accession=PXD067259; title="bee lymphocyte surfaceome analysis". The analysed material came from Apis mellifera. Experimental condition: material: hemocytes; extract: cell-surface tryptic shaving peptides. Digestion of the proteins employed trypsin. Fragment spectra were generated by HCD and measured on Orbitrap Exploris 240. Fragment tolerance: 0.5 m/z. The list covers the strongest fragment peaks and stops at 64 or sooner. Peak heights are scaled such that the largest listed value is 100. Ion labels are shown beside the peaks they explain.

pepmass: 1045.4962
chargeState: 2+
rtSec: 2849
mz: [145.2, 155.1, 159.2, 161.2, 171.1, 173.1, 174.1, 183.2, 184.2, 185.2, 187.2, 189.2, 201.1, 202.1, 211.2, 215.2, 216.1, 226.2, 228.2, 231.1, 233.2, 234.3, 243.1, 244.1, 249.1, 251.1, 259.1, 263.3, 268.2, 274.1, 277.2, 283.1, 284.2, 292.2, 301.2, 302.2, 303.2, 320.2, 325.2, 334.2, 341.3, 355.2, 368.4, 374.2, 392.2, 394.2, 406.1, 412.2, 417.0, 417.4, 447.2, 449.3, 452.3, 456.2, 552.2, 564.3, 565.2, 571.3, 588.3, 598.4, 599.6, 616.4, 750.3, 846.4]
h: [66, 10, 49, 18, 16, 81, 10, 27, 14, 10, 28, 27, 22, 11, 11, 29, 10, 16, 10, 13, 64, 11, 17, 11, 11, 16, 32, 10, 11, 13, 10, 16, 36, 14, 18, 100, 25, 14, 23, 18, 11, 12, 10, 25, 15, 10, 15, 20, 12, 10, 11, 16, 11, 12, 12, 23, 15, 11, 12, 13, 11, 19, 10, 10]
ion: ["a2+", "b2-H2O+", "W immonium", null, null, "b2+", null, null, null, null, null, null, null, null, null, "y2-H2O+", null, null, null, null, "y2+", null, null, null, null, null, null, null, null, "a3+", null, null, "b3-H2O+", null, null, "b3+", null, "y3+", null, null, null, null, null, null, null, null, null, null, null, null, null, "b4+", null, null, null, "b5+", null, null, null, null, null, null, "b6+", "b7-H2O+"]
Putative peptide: TAEFDWNKPINSGFYSTI
Estimated confidence: good, 90%
Modifications: none
Calculated mass: 2088.9793 Da
Mass error: -0.7 ppm
Backbone bonds with an ion: 7 of 17
Protein match: Hexamerin 70c (Hex70c, A0A8U1C2Y4)
Protein positions: 284-301
Neutral mass: 2088.978 Da
Cleavage: one end was not made by the enzyme